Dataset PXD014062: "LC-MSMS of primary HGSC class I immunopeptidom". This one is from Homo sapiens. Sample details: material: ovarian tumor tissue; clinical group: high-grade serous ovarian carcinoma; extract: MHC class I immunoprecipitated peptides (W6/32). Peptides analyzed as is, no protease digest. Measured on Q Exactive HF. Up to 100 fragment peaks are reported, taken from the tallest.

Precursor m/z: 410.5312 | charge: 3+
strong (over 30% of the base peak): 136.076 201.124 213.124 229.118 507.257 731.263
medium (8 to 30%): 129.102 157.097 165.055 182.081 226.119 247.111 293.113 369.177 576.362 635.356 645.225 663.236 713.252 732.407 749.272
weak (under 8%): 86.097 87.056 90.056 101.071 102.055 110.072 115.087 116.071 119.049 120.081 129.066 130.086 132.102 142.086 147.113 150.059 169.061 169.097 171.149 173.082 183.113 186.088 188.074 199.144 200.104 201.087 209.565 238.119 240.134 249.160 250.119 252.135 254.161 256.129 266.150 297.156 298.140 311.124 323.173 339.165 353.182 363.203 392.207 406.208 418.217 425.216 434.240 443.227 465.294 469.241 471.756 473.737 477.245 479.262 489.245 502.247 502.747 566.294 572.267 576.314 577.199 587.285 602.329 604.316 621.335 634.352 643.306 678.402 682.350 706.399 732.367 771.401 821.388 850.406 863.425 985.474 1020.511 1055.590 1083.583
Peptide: GQKEEAKNYY (prob. 90%)
PTMs: none
Calculated monoisotopic mass: 1228.5724 Da
Backbone bonds with an ion: 6 of 9
Source protein: Spartin (SPART, Q8N0X7)
Location: 37-46
Measured neutral mass: 1228.572 Da
Residues the ladder does not order: G1-Q2, K3-E4, N8-Y9
Matched peaks: imm Y at 136.076 | y(1) at 182.081 | imm E at 102.055 | b(2) at 186.088 | b(5) at 572.267 | b(2)-NH3 at 169.061 | imm Q at 101.071 | b(6) at 643.306 | b(4) at 443.227 | imm N at 87.056 | b(3)-NH3 at 297.156 | b(7) at 771.401 | y(4) at 587.285 | b(4)-H2O at 425.216